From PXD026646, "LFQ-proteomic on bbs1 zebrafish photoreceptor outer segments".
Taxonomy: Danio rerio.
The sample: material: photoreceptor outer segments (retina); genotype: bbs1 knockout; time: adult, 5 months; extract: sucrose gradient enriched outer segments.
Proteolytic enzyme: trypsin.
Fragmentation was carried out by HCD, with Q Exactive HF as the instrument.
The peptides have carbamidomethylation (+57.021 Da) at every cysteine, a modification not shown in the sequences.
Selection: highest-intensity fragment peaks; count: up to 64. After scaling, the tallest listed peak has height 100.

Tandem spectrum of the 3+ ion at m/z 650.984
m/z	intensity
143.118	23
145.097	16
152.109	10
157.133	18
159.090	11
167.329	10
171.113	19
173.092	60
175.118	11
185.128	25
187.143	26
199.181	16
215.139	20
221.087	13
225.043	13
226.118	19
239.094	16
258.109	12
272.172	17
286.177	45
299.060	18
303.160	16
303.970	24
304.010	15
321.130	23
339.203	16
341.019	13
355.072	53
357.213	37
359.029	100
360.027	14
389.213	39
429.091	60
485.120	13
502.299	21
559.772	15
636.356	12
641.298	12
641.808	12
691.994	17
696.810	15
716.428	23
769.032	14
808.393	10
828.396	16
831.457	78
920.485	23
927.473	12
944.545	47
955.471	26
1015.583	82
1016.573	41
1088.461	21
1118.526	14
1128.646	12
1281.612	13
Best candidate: VAEQIEYYFGDHNLPR [highly likely]
Modified residues: none
Molecular formula: C89H127N23O27
Intensity explained: 14%
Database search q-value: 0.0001
Organism: Danio rerio
Precursor neutral mass: 1949.930 Da
Matched peaks:
ion	m/z
a2	143.118
b2	171.113
y1	175.118
y2	272.172
y9^2	559.772
y5	636.356
y10^2	641.298
y11-H2O^2	696.810
y7	808.393
y8	955.471
y9	1118.526
y10	1281.612
Apparently also in the isolation window: TAIAIDTIINQK [z=2] - b2 173.092, b3 286.177, b4 357.213, y3 389.213, y4 502.299, y6 716.428, y7 831.457, y8 944.545